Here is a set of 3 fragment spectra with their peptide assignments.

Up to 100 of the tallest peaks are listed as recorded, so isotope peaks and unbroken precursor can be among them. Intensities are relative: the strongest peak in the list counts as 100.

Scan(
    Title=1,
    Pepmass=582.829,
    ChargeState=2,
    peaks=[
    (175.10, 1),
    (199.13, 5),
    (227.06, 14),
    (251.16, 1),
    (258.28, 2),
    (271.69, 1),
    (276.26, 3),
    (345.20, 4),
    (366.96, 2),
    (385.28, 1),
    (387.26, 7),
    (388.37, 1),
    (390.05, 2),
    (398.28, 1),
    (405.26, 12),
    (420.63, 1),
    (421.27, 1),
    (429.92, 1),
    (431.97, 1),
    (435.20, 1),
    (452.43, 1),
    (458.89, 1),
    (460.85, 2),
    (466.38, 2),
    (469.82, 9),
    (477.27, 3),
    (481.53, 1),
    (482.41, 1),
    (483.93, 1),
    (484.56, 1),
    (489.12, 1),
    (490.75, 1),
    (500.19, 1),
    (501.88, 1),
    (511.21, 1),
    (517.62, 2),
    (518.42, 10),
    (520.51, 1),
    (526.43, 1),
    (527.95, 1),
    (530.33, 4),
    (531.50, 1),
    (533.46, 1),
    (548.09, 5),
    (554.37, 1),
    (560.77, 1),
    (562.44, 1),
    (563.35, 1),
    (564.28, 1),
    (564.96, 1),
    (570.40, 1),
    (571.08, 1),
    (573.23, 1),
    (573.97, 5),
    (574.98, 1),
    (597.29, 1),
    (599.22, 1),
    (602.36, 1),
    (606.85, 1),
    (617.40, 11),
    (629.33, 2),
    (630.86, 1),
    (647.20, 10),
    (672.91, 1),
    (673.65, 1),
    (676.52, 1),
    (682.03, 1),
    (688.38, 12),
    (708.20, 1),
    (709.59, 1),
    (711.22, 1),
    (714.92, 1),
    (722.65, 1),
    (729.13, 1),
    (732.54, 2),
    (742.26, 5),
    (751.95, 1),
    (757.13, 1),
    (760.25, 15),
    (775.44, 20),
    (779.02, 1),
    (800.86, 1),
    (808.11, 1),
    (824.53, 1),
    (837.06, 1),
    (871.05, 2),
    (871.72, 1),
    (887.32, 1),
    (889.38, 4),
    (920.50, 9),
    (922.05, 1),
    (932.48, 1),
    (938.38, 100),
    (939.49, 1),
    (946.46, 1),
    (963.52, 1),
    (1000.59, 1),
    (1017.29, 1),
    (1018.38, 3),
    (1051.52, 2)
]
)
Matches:
  LLYSAVLEEK	99%
Theoretical neutral mass: 1163.6438 Da
Share of listed intensity explained: 81%
Bonds covered: 8 of 9
Observed mass: 1163.643 Da
Ions assigned: 199.13 a2, 227.06 b2, 276.26 y2, 387.26 y3-H2O, 388.37 y3-H2O iso1, 390.05 b3, 405.26 y3, 469.82 y8++, 477.27 b4, 518.42 y4, 530.33 b5-H2O, 531.50 b5-H2O iso1, 548.09 b5, 573.97 precursor-H2O++, 617.40 y5, 647.20 b6, 688.38 y6, 742.26 b7-H2O, 760.25 b7, 775.44 y7, 889.38 b8, 920.50 y8-H2O, 938.38 y8, 939.49 y8 iso1, 1018.38 b9

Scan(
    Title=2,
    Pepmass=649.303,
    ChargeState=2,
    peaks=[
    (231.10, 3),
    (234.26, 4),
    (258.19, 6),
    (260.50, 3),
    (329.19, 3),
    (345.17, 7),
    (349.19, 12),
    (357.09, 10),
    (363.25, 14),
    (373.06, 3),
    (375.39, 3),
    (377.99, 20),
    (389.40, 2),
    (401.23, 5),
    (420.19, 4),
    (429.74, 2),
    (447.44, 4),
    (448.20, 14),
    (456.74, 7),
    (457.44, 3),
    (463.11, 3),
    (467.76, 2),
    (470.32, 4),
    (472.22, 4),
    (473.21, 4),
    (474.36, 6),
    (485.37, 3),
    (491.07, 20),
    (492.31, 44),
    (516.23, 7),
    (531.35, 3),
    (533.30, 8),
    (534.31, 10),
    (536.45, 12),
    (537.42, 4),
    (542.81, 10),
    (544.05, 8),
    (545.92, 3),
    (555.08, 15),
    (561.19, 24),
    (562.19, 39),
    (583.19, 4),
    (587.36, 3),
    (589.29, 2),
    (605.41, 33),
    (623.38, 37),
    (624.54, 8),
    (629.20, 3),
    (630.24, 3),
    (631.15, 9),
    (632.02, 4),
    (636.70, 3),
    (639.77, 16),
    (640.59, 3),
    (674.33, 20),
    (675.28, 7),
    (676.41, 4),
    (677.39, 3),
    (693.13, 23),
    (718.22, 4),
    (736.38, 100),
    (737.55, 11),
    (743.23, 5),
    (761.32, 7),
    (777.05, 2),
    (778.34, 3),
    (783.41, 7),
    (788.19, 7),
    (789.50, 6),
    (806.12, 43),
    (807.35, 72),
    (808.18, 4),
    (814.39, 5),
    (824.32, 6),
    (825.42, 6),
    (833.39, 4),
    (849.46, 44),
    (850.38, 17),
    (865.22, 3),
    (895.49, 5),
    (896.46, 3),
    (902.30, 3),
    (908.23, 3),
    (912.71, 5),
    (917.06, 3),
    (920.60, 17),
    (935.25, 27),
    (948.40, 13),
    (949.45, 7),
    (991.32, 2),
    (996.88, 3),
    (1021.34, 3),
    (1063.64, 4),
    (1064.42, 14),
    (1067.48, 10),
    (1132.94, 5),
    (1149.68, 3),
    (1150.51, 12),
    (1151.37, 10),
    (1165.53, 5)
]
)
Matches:
  DDFLAMLEESK	99%
Theoretical neutral mass: 1296.5908 Da
Share of listed intensity explained: 50%
Bonds covered: 8 of 10
Observed mass: 1296.591 Da
Ions assigned: 231.10 b2, 234.26 y2, 345.17 y3-H2O, 363.25 y3, 377.99 b3, 463.11 a4, 491.07 b4, 492.31 y4, 534.31 y9++ or a5, 562.19 b5, 587.36 y5-H2O, 605.41 y5, 693.13 b6, 718.22 y6-H2O, 736.38 y6, 737.55 y6 iso1, 806.12 b7, 807.35 y7, 808.18 y7 iso1, 920.60 y8, 935.25 b8, 1064.42 b9, 1067.48 y9, 1165.53 y10-NH3

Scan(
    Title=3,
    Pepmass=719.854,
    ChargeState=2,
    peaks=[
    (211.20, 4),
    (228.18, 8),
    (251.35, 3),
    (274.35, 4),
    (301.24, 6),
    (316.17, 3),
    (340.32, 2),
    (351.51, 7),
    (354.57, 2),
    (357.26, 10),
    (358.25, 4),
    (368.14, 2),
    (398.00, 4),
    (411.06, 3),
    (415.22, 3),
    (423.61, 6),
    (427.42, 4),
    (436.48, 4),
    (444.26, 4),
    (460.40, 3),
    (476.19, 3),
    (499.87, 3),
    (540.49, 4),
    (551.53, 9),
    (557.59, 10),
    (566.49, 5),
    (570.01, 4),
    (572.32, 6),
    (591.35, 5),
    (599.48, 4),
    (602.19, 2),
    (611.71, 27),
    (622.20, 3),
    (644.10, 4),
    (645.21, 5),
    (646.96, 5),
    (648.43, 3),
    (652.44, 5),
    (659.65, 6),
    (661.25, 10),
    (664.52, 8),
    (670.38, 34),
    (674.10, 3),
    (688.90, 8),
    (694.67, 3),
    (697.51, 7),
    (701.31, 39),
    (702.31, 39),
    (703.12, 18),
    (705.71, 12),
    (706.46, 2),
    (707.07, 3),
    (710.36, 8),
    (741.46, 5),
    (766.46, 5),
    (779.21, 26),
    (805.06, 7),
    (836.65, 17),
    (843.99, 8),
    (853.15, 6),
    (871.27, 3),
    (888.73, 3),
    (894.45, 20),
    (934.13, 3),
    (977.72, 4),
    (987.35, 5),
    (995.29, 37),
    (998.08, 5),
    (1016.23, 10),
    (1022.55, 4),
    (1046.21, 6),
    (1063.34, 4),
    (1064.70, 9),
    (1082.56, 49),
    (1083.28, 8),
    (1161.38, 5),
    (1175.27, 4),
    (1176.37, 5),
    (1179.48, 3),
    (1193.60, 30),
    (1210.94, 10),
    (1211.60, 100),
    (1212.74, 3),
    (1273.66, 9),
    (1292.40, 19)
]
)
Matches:
  VQESTDDLQYIK	99%
Theoretical neutral mass: 1437.6987 Da
Share of listed intensity explained: 47%
Bonds covered: 11 of 11
Observed mass: 1437.693 Da
Ions assigned: 211.20 b2-NH3, 228.18 b2, 357.26 b3, 444.26 b4, 551.53 y4, 661.25 y11-H2O++, 664.52 y5, 670.38 y11++, 779.21 y6, 894.45 y7, 995.29 y8, 1016.23 b9, 1082.56 y9, 1179.48 b10, 1193.60 y10-H2O, 1211.60 y10, 1212.74 y10 iso1, 1292.40 b11

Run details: Taxon: Oryza sativa. Digestion of the proteins employed trypsin. Acquired on LTQ Orbitrap. The fragment scans are low resolution (about ±0.5 m/z).